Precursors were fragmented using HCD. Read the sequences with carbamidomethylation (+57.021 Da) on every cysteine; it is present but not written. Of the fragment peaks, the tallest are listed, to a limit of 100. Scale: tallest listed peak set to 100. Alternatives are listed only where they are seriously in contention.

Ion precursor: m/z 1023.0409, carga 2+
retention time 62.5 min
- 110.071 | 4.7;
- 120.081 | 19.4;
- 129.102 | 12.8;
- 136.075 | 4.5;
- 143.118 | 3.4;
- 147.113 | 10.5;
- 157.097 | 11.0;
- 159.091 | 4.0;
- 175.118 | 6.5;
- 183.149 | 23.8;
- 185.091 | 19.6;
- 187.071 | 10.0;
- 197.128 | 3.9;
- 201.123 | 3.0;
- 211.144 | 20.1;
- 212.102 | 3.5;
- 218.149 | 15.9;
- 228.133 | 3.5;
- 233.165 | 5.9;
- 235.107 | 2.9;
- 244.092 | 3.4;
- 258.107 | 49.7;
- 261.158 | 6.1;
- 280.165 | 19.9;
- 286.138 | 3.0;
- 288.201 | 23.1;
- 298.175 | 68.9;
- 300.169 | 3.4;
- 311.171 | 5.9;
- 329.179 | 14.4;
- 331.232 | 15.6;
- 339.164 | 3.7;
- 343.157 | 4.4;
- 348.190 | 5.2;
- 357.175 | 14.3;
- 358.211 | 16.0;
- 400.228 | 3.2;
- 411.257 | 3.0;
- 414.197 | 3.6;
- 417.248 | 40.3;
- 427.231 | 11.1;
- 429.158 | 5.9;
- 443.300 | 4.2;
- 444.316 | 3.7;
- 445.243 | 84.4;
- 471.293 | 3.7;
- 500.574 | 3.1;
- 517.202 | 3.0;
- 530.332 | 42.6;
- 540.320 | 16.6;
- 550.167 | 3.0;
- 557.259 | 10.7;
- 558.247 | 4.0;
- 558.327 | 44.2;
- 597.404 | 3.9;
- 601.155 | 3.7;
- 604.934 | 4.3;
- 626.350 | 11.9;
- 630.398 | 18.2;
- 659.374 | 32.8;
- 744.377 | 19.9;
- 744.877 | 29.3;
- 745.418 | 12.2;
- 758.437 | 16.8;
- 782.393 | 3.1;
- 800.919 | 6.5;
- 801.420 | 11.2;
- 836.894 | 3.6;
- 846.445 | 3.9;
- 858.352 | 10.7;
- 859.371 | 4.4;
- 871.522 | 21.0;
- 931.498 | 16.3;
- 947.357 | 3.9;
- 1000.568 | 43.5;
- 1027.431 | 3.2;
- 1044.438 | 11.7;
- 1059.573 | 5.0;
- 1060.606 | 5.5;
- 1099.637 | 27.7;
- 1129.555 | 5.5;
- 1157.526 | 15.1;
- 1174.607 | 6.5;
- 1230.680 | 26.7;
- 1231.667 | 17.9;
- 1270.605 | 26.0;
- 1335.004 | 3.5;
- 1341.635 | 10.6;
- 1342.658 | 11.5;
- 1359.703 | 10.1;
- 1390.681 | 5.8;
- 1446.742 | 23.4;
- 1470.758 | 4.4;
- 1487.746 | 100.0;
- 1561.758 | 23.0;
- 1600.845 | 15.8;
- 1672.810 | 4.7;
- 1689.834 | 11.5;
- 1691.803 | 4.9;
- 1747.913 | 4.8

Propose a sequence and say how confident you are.
SPIFLPTDDKWDWLLAK
Match confidence: high, 99%
Competing matches: none in contention

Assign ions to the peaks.
120.081 = imm. F; 129.102 = y(1)-18; 147.113 = y(1); 157.097 = a(2); 159.091 = imm. W; 185.091 = b(2); 201.123 = y(2)-17; 218.149 = y(2); 280.165 = b(3)-18; 298.175 = b(3); 331.232 = y(3); 358.211 = PIF internal; 417.248 = a(4); 427.231 = b(4)-18; 429.158 = PTDD internal; 444.316 = y(4); 445.243 = b(4); 471.293 = PIFL internal; 530.332 = a(5); 540.320 = b(5)-18; 558.327 = b(5); 630.398 = y(5); 744.377 = y(12)^2+; 744.877 = y(12)^2+ isotope; 745.418 = y(6); 800.919 = y(13)^2+; 801.420 = y(13)^2+ isotope; 931.498 = y(7); 1487.746 = y(12); 1600.845 = y(13); 1747.913 = y(14)

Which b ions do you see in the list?
b2, b3, b4 and b5.

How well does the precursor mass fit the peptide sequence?
That is an error of +0.1 ppm, since the calculated m/z is 1023.0408.

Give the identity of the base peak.
The annotation at m/z 1487.746 is y(12), which stands for the last 12 residues (PTDDKWDWLLAK), charge 1+.

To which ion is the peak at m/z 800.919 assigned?
The m/z 800.919 peak is y(13)^2+, meaning the last 13 residues (LPTDDKWDWLLAK), charge 2+.